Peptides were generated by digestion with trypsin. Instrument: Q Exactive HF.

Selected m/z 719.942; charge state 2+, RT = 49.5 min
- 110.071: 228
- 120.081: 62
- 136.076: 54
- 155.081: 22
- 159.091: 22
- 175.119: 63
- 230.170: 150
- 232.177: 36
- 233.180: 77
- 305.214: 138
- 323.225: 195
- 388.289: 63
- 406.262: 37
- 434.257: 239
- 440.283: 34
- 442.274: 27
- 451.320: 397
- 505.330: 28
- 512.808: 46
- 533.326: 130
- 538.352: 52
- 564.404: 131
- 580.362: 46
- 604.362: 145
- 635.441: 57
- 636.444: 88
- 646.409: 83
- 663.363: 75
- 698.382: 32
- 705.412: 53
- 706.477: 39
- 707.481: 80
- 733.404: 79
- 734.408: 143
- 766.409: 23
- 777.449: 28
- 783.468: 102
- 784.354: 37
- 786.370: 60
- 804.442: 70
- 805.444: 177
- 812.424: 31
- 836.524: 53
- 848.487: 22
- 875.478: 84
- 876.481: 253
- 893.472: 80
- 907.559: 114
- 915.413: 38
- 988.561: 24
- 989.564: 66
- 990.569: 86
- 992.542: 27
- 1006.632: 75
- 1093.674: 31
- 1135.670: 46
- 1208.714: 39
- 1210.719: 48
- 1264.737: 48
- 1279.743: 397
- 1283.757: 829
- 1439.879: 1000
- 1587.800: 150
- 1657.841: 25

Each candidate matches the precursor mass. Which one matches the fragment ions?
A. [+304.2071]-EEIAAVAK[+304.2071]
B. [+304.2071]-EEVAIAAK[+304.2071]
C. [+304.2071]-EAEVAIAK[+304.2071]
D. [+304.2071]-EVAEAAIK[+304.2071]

D = [+304.2071]-EVAEAAIK[+304.2071].

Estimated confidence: secure, 99%
What each peak is: 305.214 [whole tag], 406.262 [a1], 434.257 [b1], 451.320 [y1], 505.330 [a2], 533.326 [b2], 564.404 [y2], 604.362 [b3], 635.441 [y3], 705.412 [a4], 706.477 [y4], 733.404 [b4], 804.442 [b5], 875.478 [b6], 988.561 [b7]